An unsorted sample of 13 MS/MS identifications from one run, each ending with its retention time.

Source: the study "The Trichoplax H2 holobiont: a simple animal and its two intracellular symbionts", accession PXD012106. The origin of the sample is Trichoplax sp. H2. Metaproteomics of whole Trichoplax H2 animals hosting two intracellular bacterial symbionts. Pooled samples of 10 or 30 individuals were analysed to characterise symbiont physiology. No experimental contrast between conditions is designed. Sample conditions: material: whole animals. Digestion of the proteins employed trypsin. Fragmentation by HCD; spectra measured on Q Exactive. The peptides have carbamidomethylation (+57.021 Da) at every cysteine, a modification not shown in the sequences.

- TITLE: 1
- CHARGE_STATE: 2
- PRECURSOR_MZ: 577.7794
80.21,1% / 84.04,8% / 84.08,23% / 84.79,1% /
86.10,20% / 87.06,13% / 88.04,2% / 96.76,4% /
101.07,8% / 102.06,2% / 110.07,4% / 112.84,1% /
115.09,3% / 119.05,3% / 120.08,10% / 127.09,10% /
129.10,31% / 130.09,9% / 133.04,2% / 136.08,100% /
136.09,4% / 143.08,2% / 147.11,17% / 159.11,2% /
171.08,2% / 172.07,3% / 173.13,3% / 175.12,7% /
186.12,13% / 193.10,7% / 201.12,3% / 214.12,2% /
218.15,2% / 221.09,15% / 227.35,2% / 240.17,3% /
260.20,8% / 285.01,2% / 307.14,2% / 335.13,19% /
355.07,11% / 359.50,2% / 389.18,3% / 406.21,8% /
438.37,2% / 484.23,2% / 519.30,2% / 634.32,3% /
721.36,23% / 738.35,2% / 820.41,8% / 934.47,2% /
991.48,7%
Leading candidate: YGNVSDCVIK
Certainty: 0.99
Peak identities:
- 84.08: immonium K-NH3
- 86.10: immonium L/I
- 87.06: immonium N
- 88.04: immonium D
- 129.10: y1-H2O
- 130.09: y1-NH3
- 133.04: immonium C(cam)
- 136.08: immonium Y
- 147.11: y1
- 172.07: int GN
- 186.12: int NV-CO
- 193.10: a2
- 214.12: int NV
- 221.09: b2
- 260.20: y2
- 307.14: a3
- 335.13: b3
- 519.30: y4
- 634.32: y5
- 721.36: y6
- 820.41: y7
- 934.47: y8
- 991.48: y9
Recorded at 101.3 min

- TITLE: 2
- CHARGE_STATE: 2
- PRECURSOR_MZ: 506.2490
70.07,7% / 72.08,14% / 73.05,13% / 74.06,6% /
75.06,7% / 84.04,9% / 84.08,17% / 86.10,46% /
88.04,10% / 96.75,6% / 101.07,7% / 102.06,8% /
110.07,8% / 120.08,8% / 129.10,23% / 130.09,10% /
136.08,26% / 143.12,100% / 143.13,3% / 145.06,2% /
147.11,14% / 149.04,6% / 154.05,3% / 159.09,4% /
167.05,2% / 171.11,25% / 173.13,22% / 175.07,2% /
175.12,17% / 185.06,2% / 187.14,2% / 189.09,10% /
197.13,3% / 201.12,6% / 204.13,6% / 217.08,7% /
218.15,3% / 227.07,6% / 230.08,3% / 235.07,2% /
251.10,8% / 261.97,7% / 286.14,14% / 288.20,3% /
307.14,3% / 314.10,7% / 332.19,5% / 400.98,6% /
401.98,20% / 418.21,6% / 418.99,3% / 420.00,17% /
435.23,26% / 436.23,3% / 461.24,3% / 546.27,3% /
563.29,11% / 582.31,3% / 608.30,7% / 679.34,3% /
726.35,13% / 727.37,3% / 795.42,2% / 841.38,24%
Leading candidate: GIDYQPYR
Certainty: 0.99
Peak identities:
- 70.07: immonium P
- 84.04: immonium Q-NH3
- 86.10: immonium L/I
- 88.04: immonium D
- 101.07: immonium Q
- 136.08: immonium Y
- 143.12: a2
- 171.11: b2
- 175.12: y1
- 286.14: b3
- 418.21: y3-NH3
- 435.23: y3
- 546.27: y4-NH3
- 563.29: y4
- 726.35: y5
- 841.38: y6
Recorded at 102.2 min

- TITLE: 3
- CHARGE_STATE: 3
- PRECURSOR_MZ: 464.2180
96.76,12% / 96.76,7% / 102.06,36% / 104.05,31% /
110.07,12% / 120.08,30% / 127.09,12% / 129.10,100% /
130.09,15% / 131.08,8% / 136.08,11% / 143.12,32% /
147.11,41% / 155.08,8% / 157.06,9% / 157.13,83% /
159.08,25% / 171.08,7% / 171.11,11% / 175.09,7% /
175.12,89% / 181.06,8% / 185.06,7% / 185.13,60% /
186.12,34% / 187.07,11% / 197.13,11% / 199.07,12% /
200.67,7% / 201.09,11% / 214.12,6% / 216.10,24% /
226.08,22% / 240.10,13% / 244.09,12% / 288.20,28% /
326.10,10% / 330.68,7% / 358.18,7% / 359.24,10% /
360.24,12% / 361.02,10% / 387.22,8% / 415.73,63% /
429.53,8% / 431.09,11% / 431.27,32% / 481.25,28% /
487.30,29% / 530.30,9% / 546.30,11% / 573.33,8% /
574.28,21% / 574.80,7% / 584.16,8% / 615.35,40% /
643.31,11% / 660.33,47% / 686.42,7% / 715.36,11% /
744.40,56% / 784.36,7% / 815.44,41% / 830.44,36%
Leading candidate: NEDAMGLNDAGKR
Certainty: 0.99
Peak identities:
- 102.06: immonium E
- 104.05: immonium M
- 175.12: y1
- 216.10: a2
- 226.08: b2-H2O
- 244.09: b2
- 330.68: y6++
- 360.24: y3
- 387.22: y7++
- 415.73: y8++
- 431.27: y4
- 481.25: y9++
- 546.30: y5
- 574.28: y11++
- 643.31: y6-NH3
- 830.44: y8
Recorded at 56.4 min

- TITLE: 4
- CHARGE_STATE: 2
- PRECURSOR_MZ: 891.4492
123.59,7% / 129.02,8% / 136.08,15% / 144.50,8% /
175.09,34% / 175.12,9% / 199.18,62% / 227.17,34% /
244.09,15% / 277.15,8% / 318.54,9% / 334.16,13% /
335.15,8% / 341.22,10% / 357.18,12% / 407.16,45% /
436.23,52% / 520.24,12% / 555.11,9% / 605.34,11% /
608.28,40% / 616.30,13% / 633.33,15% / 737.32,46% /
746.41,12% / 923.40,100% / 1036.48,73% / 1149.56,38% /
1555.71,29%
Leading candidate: LINEYLLWEGDFGGR
Certainty: 0.99
Peak identities:
- 136.08: immonium Y
- 175.12: y1
- 199.18: a2
- 227.17: b2
- 244.09: int NE
- 277.15: int YL
- 341.22: b3
- 357.18: int INE
- 407.16: int NEY
- 436.23: y4
- 520.24: int INEY
- 608.28: y6
- 616.30: b5-NH3
- 633.33: b5
- 737.32: y7
- 746.41: b6
- 923.40: y8
- 1036.48: y9
- 1149.56: y10
- 1555.71: y13
Recorded at 369.3 min

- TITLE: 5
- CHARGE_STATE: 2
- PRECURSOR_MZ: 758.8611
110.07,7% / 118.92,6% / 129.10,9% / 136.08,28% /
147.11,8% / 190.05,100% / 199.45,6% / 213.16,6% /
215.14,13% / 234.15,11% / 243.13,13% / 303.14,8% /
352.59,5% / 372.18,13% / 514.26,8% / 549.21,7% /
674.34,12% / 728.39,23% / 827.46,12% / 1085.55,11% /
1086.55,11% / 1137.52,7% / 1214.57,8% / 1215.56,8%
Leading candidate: [+42.0106]-M[+15.9949]IEEEVTLTHEK
Certainty: 0.99
Peak identities:
- 110.07: immonium H
- 129.10: y1-H2O
- 147.11: y1
- 190.05: b1
- 215.14: int TL
- 243.13: int IE
- 303.14: b2
- 372.18: int IEE
- 514.26: y4
- 728.39: y6
- 827.46: y7
- 1085.55: y9
- 1086.55: y9 M+1
- 1214.57: y10
Recorded at 168.1 min

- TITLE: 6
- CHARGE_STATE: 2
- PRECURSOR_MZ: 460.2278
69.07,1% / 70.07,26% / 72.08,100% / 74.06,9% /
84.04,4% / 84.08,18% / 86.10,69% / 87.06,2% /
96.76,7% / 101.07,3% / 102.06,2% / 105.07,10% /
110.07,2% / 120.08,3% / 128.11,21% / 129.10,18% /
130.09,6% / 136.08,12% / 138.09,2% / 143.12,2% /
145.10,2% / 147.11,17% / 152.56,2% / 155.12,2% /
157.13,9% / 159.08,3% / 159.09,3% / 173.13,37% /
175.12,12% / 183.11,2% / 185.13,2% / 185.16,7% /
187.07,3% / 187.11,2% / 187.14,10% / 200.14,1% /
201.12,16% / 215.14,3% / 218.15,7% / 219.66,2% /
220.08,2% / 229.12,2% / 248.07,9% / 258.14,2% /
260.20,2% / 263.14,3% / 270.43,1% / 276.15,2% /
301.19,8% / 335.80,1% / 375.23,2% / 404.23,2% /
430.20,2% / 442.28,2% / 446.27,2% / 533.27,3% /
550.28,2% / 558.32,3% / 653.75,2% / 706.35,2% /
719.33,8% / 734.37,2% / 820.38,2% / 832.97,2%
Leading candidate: VTGEEWAK
Certainty: 0.99
Peak identities:
- 72.08: immonium V
- 74.06: immonium T
- 84.04: immonium E-H2O
- 84.08: immonium K-NH3
- 102.06: immonium E
- 129.10: y1-H2O
- 130.09: y1-NH3
- 147.11: y1
- 159.09: immonium W
- 173.13: a2
- 183.11: b2-H2O
- 200.14: y2-H2O
- 201.12: b2
- 218.15: y2
- 258.14: b3
- 404.23: y3
- 533.27: y4
- 719.33: y6
- 820.38: y7
Recorded at 64.6 min

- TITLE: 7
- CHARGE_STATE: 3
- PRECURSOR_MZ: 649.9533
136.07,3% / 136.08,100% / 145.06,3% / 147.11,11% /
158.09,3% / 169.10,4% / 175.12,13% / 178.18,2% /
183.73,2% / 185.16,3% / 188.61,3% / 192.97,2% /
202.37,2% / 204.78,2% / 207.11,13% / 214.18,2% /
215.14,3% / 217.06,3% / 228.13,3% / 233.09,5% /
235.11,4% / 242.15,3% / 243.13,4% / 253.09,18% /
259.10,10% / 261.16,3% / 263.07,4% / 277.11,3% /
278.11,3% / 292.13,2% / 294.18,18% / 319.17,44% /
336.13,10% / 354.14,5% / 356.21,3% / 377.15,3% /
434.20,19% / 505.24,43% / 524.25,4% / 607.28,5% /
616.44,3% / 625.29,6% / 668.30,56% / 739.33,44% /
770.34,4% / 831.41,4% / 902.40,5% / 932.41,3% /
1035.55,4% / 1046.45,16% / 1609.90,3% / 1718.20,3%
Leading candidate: DHTLGTYSGNYAYADGSR
Certainty: 0.99
Peak identities:
- 136.08: immonium Y
- 145.06: int SG
- 158.09: y1-NH3
- 175.12: y1
- 207.11: int YA-CO
- 215.14: int TL
- 235.11: int YA
- 253.09: b2
- 259.10: int SGN
- 278.11: int NY
- 319.17: y3
- 336.13: b3-H2O
- 354.14: b3
- 434.20: y4
- 505.24: y5
- 524.25: b5
- 607.28: b6-H2O
- 625.29: b6
- 668.30: y6
- 739.33: y7
- 902.40: y8
- 932.41: b9
- 1046.45: b10
Recorded at 125.8 min

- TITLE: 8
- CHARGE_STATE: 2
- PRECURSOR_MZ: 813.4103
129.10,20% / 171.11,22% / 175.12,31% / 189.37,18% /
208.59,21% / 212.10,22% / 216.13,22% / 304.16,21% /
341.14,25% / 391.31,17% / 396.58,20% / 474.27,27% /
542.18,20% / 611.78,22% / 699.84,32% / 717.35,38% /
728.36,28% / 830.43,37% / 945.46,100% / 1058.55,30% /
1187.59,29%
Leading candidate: VAGPNELDLNEGLER
Certainty: 0.99
Peak identities:
- 171.11: b2
- 175.12: y1
- 212.10: int PN
- 304.16: y2
- 341.14: int PNE
- 474.27: y4
- 699.84: y12++
- 717.35: y6
- 728.36: y13++
- 830.43: y7
- 945.46: y8
- 1058.55: y9
- 1187.59: y10
Recorded at 189.0 min

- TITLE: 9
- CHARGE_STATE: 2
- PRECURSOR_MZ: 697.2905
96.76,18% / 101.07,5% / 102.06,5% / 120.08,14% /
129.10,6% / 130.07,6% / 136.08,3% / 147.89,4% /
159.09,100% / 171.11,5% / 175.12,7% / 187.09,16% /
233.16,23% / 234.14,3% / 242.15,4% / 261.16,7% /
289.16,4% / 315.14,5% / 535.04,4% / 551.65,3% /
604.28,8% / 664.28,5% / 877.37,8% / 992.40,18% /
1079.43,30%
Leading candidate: GAWSDGSEEWNR
Certainty: 0.99
Peak identities:
- 101.07: a2
- 102.06: immonium E
- 159.09: immonium W
- 175.12: y1
- 289.16: y2
- 315.14: b3
- 604.28: y4
- 877.37: y7
- 992.40: y8
- 1079.43: y9
Recorded at 127.8 min

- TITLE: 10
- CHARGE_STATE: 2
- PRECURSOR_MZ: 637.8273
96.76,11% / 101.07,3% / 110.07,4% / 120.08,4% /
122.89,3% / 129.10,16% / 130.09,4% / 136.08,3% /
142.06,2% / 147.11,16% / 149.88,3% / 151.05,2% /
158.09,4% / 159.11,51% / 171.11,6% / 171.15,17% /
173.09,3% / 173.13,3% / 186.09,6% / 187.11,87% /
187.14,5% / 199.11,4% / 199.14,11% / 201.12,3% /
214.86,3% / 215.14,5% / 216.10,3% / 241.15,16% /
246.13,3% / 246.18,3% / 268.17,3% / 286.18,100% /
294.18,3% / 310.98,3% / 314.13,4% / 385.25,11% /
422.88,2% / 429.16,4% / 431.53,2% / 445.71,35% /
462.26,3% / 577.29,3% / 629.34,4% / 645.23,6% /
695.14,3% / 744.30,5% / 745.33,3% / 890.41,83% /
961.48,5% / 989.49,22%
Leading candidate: SVVVPTDDSEVK
Certainty: 0.99
Peak identities:
- 129.10: y1-H2O
- 130.09: y1-NH3
- 147.11: y1
- 159.11: a2
- 171.11: int PT-CO
- 171.15: int VV-CO
- 187.11: b2
- 199.11: int PT
- 199.14: int VV
- 246.18: y2
- 268.17: b3-H2O
- 286.18: b3
- 314.13: int PTD
- 385.25: b4
- 429.16: int PTDD
- 445.71: y8++
- 462.26: y4
- 577.29: y5
- 645.23: int PTDDSE
- 890.41: y8
- 989.49: y9
Recorded at 112.0 min

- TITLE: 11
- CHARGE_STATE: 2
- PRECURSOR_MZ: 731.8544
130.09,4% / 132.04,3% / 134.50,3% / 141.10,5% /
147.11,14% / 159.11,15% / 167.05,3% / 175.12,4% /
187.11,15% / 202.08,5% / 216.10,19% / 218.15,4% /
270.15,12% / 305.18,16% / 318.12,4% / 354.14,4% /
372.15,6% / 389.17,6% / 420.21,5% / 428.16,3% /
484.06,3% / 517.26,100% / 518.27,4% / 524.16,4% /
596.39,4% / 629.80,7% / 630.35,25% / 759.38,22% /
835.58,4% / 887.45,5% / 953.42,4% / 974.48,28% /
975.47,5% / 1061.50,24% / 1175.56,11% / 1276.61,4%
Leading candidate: VSTNSSQELPDSAK
Certainty: 0.99
Peak identities:
- 130.09: y1-NH3
- 147.11: y1
- 159.11: a2
- 187.11: b2
- 202.08: int NS
- 216.10: int TN
- 218.15: y2
- 270.15: b3-H2O
- 305.18: y3
- 420.21: y4
- 517.26: y5
- 629.80: y12-H2O++
- 630.35: y6
- 759.38: y7
- 887.45: y8
- 974.48: y9
- 1061.50: y10
- 1175.56: y11
- 1276.61: y12
Recorded at 66.0 min

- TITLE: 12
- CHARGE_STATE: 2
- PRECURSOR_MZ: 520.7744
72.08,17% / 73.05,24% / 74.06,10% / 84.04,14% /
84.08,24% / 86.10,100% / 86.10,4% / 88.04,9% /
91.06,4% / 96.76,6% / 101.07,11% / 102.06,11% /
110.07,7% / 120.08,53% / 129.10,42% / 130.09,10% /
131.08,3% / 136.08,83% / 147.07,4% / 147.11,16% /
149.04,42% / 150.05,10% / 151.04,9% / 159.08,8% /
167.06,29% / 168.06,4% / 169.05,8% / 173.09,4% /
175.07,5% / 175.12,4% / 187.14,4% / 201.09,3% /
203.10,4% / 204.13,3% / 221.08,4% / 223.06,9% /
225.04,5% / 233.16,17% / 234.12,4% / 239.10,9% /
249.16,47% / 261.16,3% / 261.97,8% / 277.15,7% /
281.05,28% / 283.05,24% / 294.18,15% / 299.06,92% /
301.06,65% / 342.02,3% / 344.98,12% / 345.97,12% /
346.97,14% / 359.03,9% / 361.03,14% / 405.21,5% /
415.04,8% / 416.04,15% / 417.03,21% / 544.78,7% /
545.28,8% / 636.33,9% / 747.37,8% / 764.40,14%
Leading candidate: YLQNVEFK
Certainty: 0.90
Peak identities:
- 72.08: immonium V
- 84.04: immonium E-H2O
- 84.08: immonium K-NH3
- 86.10: immonium L/I
- 101.07: immonium Q
- 102.06: immonium E
- 120.08: immonium F
- 129.10: y1-H2O
- 130.09: y1-NH3
- 136.08: immonium Y
- 147.11: y1
- 249.16: a2
- 277.15: b2
- 294.18: y2
- 405.21: b3
- 636.33: y5
- 747.37: b6
- 764.40: y6
Recorded at 126.3 min

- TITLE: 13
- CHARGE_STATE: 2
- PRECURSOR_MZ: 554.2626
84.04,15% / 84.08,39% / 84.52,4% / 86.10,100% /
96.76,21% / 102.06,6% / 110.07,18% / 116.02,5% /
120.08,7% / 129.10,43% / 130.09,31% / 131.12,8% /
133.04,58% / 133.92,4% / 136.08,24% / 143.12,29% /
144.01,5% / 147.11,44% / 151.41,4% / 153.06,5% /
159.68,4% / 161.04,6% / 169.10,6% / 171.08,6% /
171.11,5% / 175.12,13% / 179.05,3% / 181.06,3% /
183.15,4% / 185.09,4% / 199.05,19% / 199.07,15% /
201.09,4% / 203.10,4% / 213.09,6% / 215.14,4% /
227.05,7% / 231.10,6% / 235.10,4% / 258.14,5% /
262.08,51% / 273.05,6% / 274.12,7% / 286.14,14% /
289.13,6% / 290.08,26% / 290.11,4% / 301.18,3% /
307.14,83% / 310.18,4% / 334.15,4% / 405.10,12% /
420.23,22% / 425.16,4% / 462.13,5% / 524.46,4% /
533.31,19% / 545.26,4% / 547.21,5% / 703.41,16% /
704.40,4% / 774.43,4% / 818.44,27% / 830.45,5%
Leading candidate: CEDGILLCK
Certainty: 0.99
Peak identities:
- 84.04: immonium E-H2O
- 84.08: immonium K-NH3
- 86.10: immonium L/I
- 102.06: immonium E
- 129.10: y1-H2O
- 130.09: y1-NH3
- 133.04: a1
- 143.12: int GI-CO
- 147.11: y1
- 171.11: int GI
- 262.08: a2
- 274.12: int LC
- 286.14: int DGI
- 289.13: y2-H2O
- 290.08: b2
- 307.14: y2
- 405.10: b3
- 420.23: y3
- 462.13: b4
- 533.31: y4
- 703.41: y6
- 818.44: y7
Recorded at 126.8 min